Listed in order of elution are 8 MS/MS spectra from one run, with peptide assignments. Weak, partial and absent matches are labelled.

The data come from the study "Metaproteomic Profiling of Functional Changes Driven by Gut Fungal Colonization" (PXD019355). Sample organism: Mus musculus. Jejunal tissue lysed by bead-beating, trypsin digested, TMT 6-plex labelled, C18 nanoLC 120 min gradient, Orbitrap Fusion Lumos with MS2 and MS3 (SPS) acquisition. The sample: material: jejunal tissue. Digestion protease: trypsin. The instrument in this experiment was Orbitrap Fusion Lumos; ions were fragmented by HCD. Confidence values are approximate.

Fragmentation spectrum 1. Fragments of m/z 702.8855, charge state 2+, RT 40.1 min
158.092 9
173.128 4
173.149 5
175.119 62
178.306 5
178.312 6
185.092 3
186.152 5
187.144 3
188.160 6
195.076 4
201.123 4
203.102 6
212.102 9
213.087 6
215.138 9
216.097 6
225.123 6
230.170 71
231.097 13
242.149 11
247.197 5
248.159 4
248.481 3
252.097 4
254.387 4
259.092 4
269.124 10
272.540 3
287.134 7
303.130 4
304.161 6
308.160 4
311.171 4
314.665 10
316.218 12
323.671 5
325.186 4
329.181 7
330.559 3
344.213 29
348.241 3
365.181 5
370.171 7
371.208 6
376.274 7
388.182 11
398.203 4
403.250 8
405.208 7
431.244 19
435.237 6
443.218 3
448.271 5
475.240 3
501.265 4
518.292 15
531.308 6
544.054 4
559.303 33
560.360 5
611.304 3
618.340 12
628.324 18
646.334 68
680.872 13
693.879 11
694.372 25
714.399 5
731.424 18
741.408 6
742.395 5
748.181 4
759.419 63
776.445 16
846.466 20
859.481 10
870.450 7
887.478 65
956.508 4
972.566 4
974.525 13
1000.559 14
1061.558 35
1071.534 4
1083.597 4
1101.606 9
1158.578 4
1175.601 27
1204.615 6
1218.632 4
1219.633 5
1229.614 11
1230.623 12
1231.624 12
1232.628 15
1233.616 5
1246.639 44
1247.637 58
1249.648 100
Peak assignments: whole tag (230.170), b4 (646.334), b6 (887.478), b5 (759.419), y1 (175.119), y9 (1061.558), b3 (559.303), b1 (344.213), precursor-17^2 (694.372), y7 (846.466), b2 (431.244), a5 (731.424), b4-18 (628.324), y4 (518.292), b7 (1000.559), y8 (974.525), TE internal (231.097), a4 (618.340), a1 (316.218), LQ internal (242.149), y3-17 (388.182), precursor-18^2 (693.879), a6 (859.481), y1-17 (158.092), b8 (1101.606), LT internal (215.138), a2 (403.250), y3 (405.208), QSL internal (329.181), y2-17 (287.134), b6-17 (870.450), b5-18 (741.408), SQ internal (216.097), TE-18 internal (213.087), TE-28 internal (203.102), a3 (531.308), y2 (304.161), b5-17 (742.395), a7 (972.566), SL-28 internal (173.128), y8-18 (956.508), SQS internal (303.130), SL internal (201.123), b8-18 (1083.597), QSL-18 internal (311.171), y4-17 (501.265), LT-28 internal (187.144)
Possible sequences:
- [TMT6plex]-NSQSLQLTER | confident
Chemical formula: C55[13C]4H102N17[15N]O21
Precursor error: -0.5 ppm
Explained intensity: 60%
From protein: Cell adhesion molecule CEACAM1 (Ceacam1, P31809)
Species: Mus musculus
Residues whose order the peaks leave open: none

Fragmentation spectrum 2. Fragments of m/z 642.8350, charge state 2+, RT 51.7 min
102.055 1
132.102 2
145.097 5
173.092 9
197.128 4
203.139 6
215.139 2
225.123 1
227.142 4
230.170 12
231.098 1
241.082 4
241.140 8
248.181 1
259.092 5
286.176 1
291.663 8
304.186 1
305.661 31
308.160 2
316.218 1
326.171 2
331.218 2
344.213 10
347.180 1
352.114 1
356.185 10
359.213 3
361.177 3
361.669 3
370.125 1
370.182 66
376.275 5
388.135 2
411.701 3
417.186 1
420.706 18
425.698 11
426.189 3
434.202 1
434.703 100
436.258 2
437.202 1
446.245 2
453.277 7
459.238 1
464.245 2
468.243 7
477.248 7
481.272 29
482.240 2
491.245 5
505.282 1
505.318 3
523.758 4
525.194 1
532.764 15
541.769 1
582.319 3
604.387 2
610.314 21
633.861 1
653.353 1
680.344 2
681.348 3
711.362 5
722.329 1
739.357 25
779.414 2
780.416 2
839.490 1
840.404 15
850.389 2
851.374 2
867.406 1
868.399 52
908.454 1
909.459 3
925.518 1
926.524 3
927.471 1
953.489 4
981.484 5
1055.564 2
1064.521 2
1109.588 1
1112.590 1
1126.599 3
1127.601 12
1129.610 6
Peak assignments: b5^2 (434.703), b4^2 (370.182), b5 (868.399), b2 (481.272), b4 (739.357), b3 (610.314), b7-18^2 (532.764), a5 (840.404), whole tag (230.170), b5-18^2 (425.698), b1 (344.213), TA internal (173.092), a2 (453.277), y2 (203.139), b6 (981.484), b6^2 (491.245), TA-28 internal (145.097), EE internal (259.092), a4 (711.362), IT-18 internal (197.128), EE-18 internal (241.082), a6 (953.489), a3 (582.319), b5-17^2 (426.189), b4-18^2 (361.177), b4-17^2 (361.669), IT internal (215.139), EEE internal (388.135), y1 (132.102), b6-18^2 (482.240), b5-18 (850.389), b5-17 (851.374), b7-18 (1064.521), b2-17 (464.245), EEE-18 internal (370.125), y3-18 (286.176), b7^2 (541.769), b4-17 (722.329), EE-28 internal (231.098), imm E (102.055), HEEE internal (525.194), y3 (304.186), a1 (316.218)
Possible sequences:
- [TMT6plex]-NHEEEITAL | confident
Chemical formula: C52[13C]4H90N13[15N]O20
Precursor error: -0.5 ppm
Explained intensity: 71%
From protein: Keratin, type I cytoskeletal 19 (Krt19, P19001)
Species: Mus musculus
Residues whose order the peaks leave open: none

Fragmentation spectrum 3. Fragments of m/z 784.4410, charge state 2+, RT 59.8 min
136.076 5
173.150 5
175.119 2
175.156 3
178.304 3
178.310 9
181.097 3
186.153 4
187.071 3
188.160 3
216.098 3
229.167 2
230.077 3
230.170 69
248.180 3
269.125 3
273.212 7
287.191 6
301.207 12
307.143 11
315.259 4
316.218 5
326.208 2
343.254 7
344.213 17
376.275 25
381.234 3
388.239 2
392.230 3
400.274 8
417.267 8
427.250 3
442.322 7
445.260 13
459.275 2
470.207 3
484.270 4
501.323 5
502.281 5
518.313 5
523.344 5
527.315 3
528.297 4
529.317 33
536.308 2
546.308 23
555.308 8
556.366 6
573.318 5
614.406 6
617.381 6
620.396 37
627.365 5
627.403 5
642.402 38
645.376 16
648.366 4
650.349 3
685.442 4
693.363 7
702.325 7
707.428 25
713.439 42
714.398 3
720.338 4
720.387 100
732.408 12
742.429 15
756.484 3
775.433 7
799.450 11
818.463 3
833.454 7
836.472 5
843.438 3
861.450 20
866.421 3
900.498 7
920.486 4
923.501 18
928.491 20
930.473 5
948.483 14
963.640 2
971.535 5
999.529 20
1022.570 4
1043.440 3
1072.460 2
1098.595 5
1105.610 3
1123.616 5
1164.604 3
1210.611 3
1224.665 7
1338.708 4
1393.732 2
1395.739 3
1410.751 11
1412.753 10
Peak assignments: whole tag (230.170), y3 (620.396), y4 (707.428), y1 (376.275), b3 (546.308), b6 (861.450), y6 (923.501), b1 (344.213), b4 (645.376), b7 (948.483), b2 (445.260), b5 (732.408), a2 (417.267), a6 (833.454), precursor-18^2 (775.433), y9 (1224.665), a4 (617.381), a1 (316.218), y5 (836.472), y8 (1123.616), b4-18 (627.365), b7-18 (930.473), a3 (518.313), y2 (523.344), b3-18 (528.297), y7 (1022.570), a7 (920.486), b2-18 (427.250), y5-18 (818.463), b6-18 (843.438), y8-18 (1105.610), b5-18 (714.398)
Possible sequences:
- [TMT6plex]-NTTVSESPFK[TMT6plex] | confident
Chemical formula: C64[13C]8H116N14[15N]2O22
Precursor error: +1.0 ppm
Explained intensity: 41%
From protein: Inorganic pyrophosphatase (Ppa1, Q9D819)
Species: Mus musculus
Residues whose order the peaks leave open: none

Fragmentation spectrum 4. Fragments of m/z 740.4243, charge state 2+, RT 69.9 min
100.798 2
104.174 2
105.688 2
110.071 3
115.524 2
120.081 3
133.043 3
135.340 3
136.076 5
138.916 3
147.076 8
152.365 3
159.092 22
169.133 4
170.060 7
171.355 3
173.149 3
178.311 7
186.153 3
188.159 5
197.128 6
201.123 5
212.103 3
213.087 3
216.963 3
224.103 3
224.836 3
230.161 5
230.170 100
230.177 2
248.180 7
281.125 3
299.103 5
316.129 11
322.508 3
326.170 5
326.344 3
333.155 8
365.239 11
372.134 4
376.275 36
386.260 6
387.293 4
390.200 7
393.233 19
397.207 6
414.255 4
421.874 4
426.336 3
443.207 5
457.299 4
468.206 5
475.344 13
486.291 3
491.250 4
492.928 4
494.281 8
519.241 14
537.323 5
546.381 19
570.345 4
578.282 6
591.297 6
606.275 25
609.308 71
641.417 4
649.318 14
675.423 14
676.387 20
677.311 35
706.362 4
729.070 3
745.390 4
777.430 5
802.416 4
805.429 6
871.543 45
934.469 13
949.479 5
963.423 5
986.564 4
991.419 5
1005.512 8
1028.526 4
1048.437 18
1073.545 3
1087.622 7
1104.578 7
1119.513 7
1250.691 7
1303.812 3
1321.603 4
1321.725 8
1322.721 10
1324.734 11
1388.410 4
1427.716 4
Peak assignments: whole tag (230.170), b3 (609.308), y6 (871.543), y1 (376.275), y3 (546.381), b1 (393.233), y4 (675.423), b6 (934.469), y2 (475.344), a1 (365.239), b2 (494.281), b7 (1005.512), b8 (1104.578), y8 (1087.622), b3-18 (591.297), PVEA internal (397.207), b5 (805.429), imm Y (136.076), a5 (777.430), PVE internal (326.170), y7 (986.564), b4 (706.362)
Possible sequences:
- [TMT6plex]-YTDPVEAVK[TMT6plex] | confident
Chemical formula: C62[13C]8H112N12[15N]2O20
Precursor error: -3.1 ppm
Explained intensity: 48%
From protein: Succinyl-CoA:3-ketoacid coenzyme A transferase 1, mitochondrial (Oxct1, Q9D0K2)
Species: Mus musculus
Residues whose order the peaks leave open: none

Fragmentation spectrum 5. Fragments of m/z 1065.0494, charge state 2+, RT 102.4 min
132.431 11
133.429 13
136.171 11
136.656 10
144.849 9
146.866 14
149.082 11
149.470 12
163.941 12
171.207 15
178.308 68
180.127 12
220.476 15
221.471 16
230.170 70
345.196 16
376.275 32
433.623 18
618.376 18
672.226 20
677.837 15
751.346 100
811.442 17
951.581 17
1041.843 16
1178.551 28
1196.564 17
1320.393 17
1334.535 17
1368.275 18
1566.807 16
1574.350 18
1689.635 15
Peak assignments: b5 (751.346), whole tag (230.170), y1 (376.275), b10-18 (1178.551), y4 (618.376), b10 (1196.564), b1 (345.196)
Possible sequences:
- [TMT6plex]-DSFGDLSSASAIMGNAK[TMT6plex] | probable
Chemical formula: C85[13C]8H151N21[15N]2O31S
Precursor error: -1.6 ppm
Explained intensity: 40%
Residues whose order the peaks leave open: S2-D5, L6-S10, A11-M13, G14-A16

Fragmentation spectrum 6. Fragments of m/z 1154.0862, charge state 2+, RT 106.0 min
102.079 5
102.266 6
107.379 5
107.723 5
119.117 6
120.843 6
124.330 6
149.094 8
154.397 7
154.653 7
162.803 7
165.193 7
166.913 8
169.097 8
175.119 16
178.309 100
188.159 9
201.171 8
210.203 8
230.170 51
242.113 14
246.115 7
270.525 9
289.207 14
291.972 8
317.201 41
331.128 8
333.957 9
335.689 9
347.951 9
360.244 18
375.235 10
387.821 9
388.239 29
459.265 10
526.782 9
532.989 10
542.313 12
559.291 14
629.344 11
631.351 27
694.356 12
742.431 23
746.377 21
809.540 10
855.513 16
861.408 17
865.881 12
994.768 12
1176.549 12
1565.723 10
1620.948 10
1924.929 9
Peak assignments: whole tag (230.170), b1 (317.201), b2 (388.239), y5 (631.351), b6 (742.431), y6 (746.377), a2 (360.244), y7 (861.408), b7 (855.513), y1 (175.119), PGS internal (242.113), a1 (289.207), b4 (542.313), y10 (1176.549), b5 (629.344), y3 (375.235)
Possible sequences:
- [TMT6plex]-SAPGSLIFEVTDDDQQSLR | confident
Chemical formula: C96[13C]4H160N25[15N]O36
Precursor error: -0.6 ppm
Explained intensity: 45%
From protein: Cadherin-17 (Cdh17, Q9R100)
Species: Mus musculus
Residues whose order the peaks leave open: P3-G4, F8-E9, V10-D12, S17-L18

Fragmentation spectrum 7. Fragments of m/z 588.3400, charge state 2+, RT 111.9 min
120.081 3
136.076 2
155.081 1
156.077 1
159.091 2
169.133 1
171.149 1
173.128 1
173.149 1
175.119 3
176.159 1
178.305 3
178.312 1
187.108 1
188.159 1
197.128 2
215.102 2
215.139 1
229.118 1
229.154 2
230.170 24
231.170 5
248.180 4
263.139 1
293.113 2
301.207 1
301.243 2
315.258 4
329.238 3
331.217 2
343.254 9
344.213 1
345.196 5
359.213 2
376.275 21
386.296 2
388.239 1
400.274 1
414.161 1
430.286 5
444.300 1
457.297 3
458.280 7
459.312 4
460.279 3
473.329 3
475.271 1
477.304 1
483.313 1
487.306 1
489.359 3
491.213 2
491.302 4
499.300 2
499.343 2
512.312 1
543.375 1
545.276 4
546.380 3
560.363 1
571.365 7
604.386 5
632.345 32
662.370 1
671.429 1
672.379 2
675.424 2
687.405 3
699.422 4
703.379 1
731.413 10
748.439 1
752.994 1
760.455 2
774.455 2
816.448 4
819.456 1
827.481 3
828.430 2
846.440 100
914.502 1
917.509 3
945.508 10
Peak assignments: b6 (846.440), b4 (632.345), whole tag (230.170), b7 (945.508), b5 (731.413), b1 (343.254), y2 (231.170), b2 (430.286), a1 (315.258), a7 (917.509), DV internal (215.102), b6-18 (828.430), DV-28 internal (187.108)
Possible sequences:
- [TMT6plex]-ISSDVDVVL | confident
Chemical formula: C49[13C]4H91N10[15N]O18
Precursor error: +0.5 ppm
Explained intensity: 54%
From protein: Microsomal triglyceride transfer protein large subunit (Mttp, O08601)
Species: Mus musculus
Residues whose order the peaks leave open: S3-D4, V8-L9

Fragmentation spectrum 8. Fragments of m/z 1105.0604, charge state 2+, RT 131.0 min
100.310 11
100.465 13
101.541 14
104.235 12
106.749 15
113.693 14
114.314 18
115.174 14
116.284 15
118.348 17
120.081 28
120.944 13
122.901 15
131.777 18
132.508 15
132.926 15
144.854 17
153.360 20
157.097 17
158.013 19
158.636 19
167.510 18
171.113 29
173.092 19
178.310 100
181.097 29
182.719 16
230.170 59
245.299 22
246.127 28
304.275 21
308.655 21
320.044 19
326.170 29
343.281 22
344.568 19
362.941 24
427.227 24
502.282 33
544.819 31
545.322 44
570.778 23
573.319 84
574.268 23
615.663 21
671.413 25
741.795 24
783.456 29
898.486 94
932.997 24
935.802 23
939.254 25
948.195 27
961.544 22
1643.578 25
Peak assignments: b7 (898.486), b4 (573.319), whole tag (230.170), a4 (545.322), b3 (502.282), b6 (783.456), imm F (120.081)
Possible sequences:
- [TMT6plex]-SQGAPLDPTFLFQC[Carbamidomethyl]ITAN | possible